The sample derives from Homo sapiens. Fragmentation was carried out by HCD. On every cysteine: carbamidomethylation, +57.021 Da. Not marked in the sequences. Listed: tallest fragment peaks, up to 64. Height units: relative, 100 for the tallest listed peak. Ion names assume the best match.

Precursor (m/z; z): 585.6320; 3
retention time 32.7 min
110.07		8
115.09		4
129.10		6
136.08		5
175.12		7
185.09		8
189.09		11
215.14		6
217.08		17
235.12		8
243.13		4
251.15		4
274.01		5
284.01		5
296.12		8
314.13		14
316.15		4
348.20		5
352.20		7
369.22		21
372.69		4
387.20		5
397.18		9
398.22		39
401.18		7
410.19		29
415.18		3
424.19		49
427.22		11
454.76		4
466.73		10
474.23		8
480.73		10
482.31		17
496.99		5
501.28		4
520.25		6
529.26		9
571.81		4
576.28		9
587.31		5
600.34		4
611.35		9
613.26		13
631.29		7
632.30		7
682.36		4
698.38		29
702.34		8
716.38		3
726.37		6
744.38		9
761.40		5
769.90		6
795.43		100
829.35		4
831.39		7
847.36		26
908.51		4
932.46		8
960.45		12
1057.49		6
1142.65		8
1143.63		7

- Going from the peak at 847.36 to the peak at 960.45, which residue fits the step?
  The gap is 113.09, which matches leucine or isoleucine (L/I), residue mass 113.08.

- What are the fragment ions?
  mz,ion
110.07,H immonium
175.12,y1
185.09,PS internal
189.09,a2
215.14,EL-CO internal
217.08,b2
235.12,PH internal
243.13,EL internal
251.15,HL internal
296.12,PSE-H2O internal
314.13,PSE internal
348.20,PHL internal
352.20,y3-NH3
369.22,y3
397.18,ASHT internal
398.22,y7²⁺
415.18,b8-H2O²⁺
424.19,b8²⁺
427.22,LPSE internal
454.76,y8²⁺
480.73,b9²⁺
482.31,y4
520.25,b10-H2O²⁺
529.26,b10²⁺
571.81,y10²⁺
611.35,y5
613.26,b6
682.36,y12-NH3²⁺
698.38,y6
761.40,y14-NH3²⁺
769.90,y14²⁺
795.43,y7
829.35,b8-H2O
847.36,b8
908.51,y8
932.46,a9
960.45,b9
1057.49,b10

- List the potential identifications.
  SEASHTPHLPSELPPR
Confidence: confident

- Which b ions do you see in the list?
  b2, b6, b8, b9 and b10.

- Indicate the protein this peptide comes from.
  Transmembrane protein 171 (TMEM171, Q8WVE6), residues 288 to 303.

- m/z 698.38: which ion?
  That peak, m/z 698.38, is y6: the last 6 residues (SELPPR), charge 1+.

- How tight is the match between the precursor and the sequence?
  The calculated m/z is 585.6322, so the error is -0.3 ppm.